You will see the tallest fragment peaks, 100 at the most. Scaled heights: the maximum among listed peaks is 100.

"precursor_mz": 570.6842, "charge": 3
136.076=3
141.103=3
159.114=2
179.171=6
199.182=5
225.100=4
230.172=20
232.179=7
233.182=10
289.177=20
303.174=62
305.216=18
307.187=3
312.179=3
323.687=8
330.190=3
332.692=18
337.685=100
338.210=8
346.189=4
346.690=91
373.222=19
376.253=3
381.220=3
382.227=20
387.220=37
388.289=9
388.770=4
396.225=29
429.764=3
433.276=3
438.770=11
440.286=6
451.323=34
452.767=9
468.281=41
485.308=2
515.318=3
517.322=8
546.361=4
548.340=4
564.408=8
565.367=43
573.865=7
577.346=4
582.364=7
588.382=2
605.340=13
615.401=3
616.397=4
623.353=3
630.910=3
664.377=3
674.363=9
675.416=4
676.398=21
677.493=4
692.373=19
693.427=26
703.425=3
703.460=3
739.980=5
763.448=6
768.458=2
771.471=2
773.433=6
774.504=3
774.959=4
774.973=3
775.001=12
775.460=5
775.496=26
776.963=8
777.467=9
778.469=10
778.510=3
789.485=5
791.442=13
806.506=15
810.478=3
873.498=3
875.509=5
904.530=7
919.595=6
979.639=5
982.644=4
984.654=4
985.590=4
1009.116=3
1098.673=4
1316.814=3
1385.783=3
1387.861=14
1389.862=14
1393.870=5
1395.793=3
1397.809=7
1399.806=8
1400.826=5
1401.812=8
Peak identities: 136.08 (Y immonium), 225.10 (HS internal), 303.17 (b2^2+), 305.22 (tag ion), 337.69 (b3-H2O^2+), 346.69 (b3^2+), 387.22 (b4-H2O^2+), 396.23 (b4^2+), 440.29 (a1), 451.32 (y1), 452.77 (b5^2+), 468.28 (b1), 548.34 (y2-NH3), 565.37 (y2), 577.35 (a2), 605.34 (b2), 664.38 (a3), 674.36 (b3-H2O), 675.42 (y3-H2O), 676.40 (y3-NH3), 692.37 (b3), 693.43 (y3), 763.45 (a4), 773.43 (b4-H2O), 789.49 (y4-NH3), 791.44 (b4), 806.51 (y4), 904.53 (b5), 919.60 (y5)
Candidate: [+304.2071]-YHSVILQNK[+304.2071]
Est. probability: 99%
Alternatives: none found
PTMs: a TMTpro tag on the N-terminus and a TMTpro tag on K9 | Calculated mass: 1709.0121 Da | Precursor error: +10.9 ppm | Intensity explained: 58% | Bond coverage: 8 of 8

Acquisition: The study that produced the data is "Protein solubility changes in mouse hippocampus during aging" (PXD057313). The sample was taken from Mus musculus. Hippocampal tissue fractions run on short gels, in-gel trypsin digestion, TMT18-plex labelling, pooled, basic pH RP fractionation, nano C18 90 min gradient LC-MS/MS on Orbitrap Exploris 480, data-dependent HCD. Sample details: run type: fraction series; material: hippocampus; fraction: 15. Peptides were generated by digestion with trypsin. Instrument used: Orbitrap Exploris 480. Fragmentation used: HCD.